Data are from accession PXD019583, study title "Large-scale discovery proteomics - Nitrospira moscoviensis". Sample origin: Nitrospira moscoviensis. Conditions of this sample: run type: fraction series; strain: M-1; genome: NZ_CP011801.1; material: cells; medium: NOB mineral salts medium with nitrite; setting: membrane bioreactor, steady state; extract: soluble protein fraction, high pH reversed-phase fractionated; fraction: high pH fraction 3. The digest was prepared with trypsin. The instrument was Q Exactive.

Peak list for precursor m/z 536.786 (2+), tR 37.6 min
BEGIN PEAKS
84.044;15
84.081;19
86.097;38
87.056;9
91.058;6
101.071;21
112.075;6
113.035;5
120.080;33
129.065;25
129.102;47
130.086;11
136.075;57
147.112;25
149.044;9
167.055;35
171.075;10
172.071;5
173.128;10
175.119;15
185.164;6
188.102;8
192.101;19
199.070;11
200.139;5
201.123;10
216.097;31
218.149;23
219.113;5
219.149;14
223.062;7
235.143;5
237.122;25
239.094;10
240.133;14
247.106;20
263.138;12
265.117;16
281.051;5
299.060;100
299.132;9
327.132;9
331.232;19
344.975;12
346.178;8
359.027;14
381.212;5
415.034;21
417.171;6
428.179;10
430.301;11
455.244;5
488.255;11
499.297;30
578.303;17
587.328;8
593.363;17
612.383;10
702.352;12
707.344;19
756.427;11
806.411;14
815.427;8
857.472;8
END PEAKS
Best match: TNTYYVLAK, near certain
Mods: none | Explained intensity: 36% | Backbone bonds with an ion: 7 of 8 | Precursor neutral mass: 1071.557 Da
Peaks accounted for:
imm. Y: 136.075
y1-H2O: 129.102
imm. L/I: 86.097
b2: 216.097
y1: 147.112
y2: 218.149
imm. K-NH3: 84.081
y3: 331.232
y5: 593.363
y1-NH3: 130.086
b2-NH3: 199.070
y6: 756.427
y4: 430.301
y2-NH3: 201.123
int TYY: 428.179
imm. N: 87.056
b3-H2O: 299.132
y7: 857.472
a2: 188.102
y2-H2O: 200.139